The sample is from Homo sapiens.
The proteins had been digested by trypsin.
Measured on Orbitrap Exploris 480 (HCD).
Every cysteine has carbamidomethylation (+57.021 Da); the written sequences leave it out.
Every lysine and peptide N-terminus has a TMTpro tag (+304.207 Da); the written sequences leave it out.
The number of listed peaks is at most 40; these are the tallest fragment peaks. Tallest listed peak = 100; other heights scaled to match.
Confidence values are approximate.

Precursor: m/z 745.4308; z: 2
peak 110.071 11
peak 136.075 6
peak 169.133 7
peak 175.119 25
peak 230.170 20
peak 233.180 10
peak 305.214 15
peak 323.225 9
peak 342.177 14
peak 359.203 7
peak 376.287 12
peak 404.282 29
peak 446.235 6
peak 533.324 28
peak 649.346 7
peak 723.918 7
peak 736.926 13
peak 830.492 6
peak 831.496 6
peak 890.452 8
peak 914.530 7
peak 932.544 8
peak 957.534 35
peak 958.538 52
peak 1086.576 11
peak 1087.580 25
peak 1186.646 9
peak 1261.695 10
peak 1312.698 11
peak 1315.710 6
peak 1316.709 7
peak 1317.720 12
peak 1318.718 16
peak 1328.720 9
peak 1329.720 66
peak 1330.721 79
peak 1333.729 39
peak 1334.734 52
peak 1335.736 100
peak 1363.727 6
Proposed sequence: VEPTVTISPSR, probability 0.99
PTMs: only the fixed ones
Calculated mass: 1488.8472 Da
Backbone bonds with an ion: 6 of 10
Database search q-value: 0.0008
Precursor neutral mass: 1488.847 Da
Residues the ladder does not order: P3-V5, T6-I7, P9-S10
Peak assignments:
175.119	y1
305.214	tag ion
342.177	y3-NH3
359.203	y3
376.287	a1
404.282	b1
446.235	y4
533.324	b2
830.492	b5
831.496	b5 iso1
957.534	y9
1086.576	y10